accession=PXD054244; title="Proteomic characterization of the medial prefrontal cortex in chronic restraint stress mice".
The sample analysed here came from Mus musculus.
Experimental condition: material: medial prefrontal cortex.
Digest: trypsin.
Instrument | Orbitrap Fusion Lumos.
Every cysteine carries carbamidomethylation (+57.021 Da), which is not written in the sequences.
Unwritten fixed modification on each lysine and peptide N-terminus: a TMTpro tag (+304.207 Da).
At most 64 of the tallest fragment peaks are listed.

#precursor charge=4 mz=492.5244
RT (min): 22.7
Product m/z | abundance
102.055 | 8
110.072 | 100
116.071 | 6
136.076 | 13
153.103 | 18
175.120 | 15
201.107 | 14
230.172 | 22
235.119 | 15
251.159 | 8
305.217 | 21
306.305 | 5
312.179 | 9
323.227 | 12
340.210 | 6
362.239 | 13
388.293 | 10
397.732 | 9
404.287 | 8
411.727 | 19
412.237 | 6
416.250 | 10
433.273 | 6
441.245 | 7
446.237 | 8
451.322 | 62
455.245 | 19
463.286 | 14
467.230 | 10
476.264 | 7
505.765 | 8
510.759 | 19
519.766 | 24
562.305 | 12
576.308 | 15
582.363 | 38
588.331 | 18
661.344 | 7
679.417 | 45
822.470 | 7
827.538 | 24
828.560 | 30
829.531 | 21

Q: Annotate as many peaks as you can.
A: 102.055 E immonium | 110.072 H immonium | 235.119 internal PH | 305.217 whole tag | 340.210 y3++ | 362.239 b1 | 411.727 b5++ | 446.237 b6-H2O++ | 451.322 y1 | 455.245 b6++ | 463.286 a2 | 467.230 internal HSEL | 510.759 b7-H2O++ | 519.766 b7++ | 576.308 b8++ | 582.363 y2 | 588.331 b3 | 679.417 y3

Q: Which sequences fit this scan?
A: GEPPHSELHPMK (99%)